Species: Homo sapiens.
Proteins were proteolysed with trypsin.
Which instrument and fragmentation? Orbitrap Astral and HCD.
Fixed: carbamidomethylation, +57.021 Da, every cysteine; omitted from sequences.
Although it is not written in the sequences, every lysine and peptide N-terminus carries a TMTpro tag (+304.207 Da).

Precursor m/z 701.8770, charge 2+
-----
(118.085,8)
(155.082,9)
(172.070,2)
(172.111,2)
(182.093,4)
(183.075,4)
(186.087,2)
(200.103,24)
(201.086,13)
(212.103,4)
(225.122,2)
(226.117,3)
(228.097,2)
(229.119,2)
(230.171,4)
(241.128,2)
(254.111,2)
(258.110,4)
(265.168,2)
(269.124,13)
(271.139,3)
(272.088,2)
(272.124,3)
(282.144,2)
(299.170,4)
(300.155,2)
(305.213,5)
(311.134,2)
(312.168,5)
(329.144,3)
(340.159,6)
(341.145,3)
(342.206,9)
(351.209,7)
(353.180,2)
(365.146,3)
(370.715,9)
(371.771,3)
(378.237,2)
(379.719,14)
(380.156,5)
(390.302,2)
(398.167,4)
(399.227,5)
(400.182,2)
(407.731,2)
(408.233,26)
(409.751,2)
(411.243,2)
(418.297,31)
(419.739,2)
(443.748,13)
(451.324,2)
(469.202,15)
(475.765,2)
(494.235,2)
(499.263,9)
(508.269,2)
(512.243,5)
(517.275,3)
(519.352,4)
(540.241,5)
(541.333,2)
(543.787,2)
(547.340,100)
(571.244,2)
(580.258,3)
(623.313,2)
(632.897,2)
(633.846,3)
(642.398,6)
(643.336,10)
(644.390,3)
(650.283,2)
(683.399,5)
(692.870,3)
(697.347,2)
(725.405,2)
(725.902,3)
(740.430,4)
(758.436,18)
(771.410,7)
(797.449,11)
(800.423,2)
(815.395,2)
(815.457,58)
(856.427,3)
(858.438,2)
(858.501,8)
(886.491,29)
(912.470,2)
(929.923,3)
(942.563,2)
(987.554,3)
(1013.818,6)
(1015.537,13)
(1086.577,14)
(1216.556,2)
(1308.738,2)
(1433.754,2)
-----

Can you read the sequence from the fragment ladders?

With a charge of 2+, the precursor at m/z 701.8770 amounts to 1401.739 Da as a neutral molecule.

b series, read from the N-terminus, starting from a proton (1.007):
b1 418.297: +417.290 = L/I with the terminal +304.21
b2 547.340: +129.043 = E
b3 644.390: +97.050 = P
b? 758.436: +114.046 = a mass that would fit N, or G + G
b? 815.457: +57.021 = G
b? 886.491: +71.034 = A
b? 1015.537: +129.046 = E
b? 1086.577: +71.040 = A
Mass difference, last b ion to MH+ minus H2O: 298.16 = a stretch that the mass alone does not identify

That gives LEP[gap 114.046]GAEA[gap 298.16]; these steps do not settle the rest. Any L could be I.

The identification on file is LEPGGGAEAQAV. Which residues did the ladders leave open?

114.046 Da is GG, whose residues add up to 114.043.
298.16 Da is QAV, whose residues add up to 298.164.
Total: 1401.742 Da calculated, 1401.739 Da from the precursor.

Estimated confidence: high, 99%
Assigned peaks: y1+ at 118.085 | y10+ at 856.427 | b1+ at 418.297 | b2+ at 547.340 | b3+ at 644.390 | b5+ at 758.436 | b6+ at 815.457 | b7+ at 886.491 | b8+ at 1015.537 | b9+ at 1086.577 | y3-H2O+ at 299.170 | y3-NH3+ at 300.155 | b4-H2O+ at 683.399 | b5-H2O+ at 740.430 | b6-H2O+ at 797.449 | a1+ at 390.302 | a2+ at 519.352 | a7+ at 858.501 | parent-H2O++ at 692.870 | int PG at 155.082 | int GGG at 172.070 | int AE-H2O at 183.075 | int GGA at 186.087 | int AQ at 200.103 | int AE at 201.086 | int PGG at 212.103 | int AEA-H2O at 254.111 | int GAE at 258.110 | int PGGG at 269.124 | int AQA at 271.139 | int AEA at 272.124 | int EAQ-H2O at 311.134 | int EAQ at 329.144 | int PGGGA at 340.159 | int EPGG at 341.145 | int AEAQ at 400.182 | int PGGGAE at 469.202 | whole tag at 305.213